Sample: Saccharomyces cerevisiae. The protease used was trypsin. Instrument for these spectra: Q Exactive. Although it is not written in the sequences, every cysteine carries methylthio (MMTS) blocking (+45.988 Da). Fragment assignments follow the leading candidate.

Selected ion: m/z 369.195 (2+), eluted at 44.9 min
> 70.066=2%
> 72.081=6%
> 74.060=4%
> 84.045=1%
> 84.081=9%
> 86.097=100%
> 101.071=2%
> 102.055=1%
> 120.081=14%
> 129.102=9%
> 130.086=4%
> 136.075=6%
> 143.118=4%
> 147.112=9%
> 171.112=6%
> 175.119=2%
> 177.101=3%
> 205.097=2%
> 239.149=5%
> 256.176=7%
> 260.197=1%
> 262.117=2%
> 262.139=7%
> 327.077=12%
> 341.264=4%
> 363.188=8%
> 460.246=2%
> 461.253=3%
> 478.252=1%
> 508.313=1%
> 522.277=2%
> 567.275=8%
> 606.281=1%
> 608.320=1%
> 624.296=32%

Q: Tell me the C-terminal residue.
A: Lysine, written K.

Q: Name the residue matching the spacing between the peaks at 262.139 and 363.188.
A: The step is 101.049; threonine (T) has residue mass 101.048 and matches it.

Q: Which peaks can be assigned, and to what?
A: imm(T) at 74.060; imm(K-NH3) at 84.081; imm(L/I) at 86.097; imm(F) at 120.081; y1-H2O at 129.102; y1-NH3 at 130.086; a2 at 143.118; y1 at 147.112; b2 at 171.112; internal-GF-CO at 177.101; internal-GF at 205.097; internal-GGF at 262.117; y2 at 262.139; y3 at 363.188; y5 at 567.275; y6-H2O at 606.281; y6 at 624.296

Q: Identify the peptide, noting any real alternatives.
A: {"LGGFTDK": "99%"}